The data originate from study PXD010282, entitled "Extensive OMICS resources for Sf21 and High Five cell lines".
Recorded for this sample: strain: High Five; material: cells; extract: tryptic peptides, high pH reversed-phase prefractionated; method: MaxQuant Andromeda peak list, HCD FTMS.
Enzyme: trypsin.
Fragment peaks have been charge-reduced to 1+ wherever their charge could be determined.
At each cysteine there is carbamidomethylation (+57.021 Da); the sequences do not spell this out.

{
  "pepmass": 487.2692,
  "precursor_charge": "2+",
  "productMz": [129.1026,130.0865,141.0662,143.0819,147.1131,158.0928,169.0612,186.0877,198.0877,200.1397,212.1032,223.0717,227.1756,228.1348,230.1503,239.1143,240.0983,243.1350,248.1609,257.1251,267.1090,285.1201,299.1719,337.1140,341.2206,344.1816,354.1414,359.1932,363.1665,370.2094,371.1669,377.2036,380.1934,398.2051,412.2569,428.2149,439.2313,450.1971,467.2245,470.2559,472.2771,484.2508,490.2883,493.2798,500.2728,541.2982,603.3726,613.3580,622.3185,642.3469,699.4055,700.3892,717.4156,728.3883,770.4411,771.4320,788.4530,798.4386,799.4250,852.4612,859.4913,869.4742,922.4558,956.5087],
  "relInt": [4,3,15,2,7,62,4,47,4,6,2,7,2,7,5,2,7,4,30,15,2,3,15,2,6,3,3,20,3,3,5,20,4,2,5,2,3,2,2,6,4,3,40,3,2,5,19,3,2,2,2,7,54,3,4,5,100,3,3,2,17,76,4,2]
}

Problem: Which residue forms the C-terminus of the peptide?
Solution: K, that is, lysine.

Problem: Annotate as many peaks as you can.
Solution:
147.1131 y1
248.1609 y2
377.2036 y3
490.2883 y4
603.3726 y5
717.4156 y6
788.4530 y7
859.4913 y8
186.0877 b2
257.1251 b3
371.1669 b4
484.2508 b5
129.1026 y1-H2O
130.0865 y1-NH3
230.1503 y2-H2O
359.1932 y3-H2O
472.2771 y4-H2O
699.4055 y6-H2O
700.3892 y6-NH3
770.4411 y7-H2O
771.4320 y7-NH3
169.0612 b2-NH3
239.1143 b3-H2O
240.0983 b3-NH3
354.1414 b4-NH3
467.2245 b5-NH3
158.0928 a2
143.0819 internal AA
200.1397 internal NI-CO
227.1756 internal IL
228.1348 internal NI
243.1350 internal LE
299.1719 internal ANI
341.2206 internal NIL
344.1816 internal LET
370.2094 internal AANI
412.2569 internal ANIL

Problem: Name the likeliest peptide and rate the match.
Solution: NAANILETK
Confidence: high

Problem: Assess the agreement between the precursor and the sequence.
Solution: Since the calculated m/z is 487.2693, the error works out to -0.2 ppm.

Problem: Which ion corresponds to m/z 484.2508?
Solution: The peak at m/z 484.2508 comes from b5, that is, the first 5 residues (NAANI), charge 1+.

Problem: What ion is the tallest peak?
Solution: At m/z 788.4530 the ion is y7, which denotes the last 7 residues (ANILETK), charge 1+.

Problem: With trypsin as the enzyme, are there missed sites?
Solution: No, none.